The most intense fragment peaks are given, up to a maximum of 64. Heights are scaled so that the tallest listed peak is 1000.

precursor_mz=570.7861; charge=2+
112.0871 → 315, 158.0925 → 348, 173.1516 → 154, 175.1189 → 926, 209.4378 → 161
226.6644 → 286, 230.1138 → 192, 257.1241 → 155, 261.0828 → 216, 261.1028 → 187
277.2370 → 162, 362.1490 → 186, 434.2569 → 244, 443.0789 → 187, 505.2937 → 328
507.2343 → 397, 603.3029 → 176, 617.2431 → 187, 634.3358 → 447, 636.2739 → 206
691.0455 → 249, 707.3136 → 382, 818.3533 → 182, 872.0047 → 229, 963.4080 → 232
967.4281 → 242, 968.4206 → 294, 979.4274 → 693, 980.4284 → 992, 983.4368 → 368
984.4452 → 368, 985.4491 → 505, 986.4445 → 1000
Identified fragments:
175.1189 → y1 +R
507.2343 → y4 +QTC
636.2739 → y5 +E
707.3136 → y6 +A
434.2569 → b1 +[+304.2071]-E
505.2937 → b2 +A
634.3358 → b3 +E
158.0925 → y1-NH3
261.1028 → y2-NH3
362.1490 → y3-NH3
112.0871 → immonium R-NH3
ID: [+304.2071]-EAEQTCR
Confidence: 95%
Alternative assignments: none
PTMs: a TMTpro tag on the N-terminus
Calculated monoisotopic mass: 1139.5566 Da
Mass error: +1.0 ppm
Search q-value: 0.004
Species: Homo sapiens
Residues the ladder does not order: Q4-C6

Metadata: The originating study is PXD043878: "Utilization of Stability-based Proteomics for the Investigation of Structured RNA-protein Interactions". organism=Homo sapiens. Sample conditions: strain: LNCaP; material: nuclear lysate. The protein sample was treated with trypsin for digestion. The measurements used Orbitrap Exploris 480 as the mass spectrometer and HCD for fragmentation.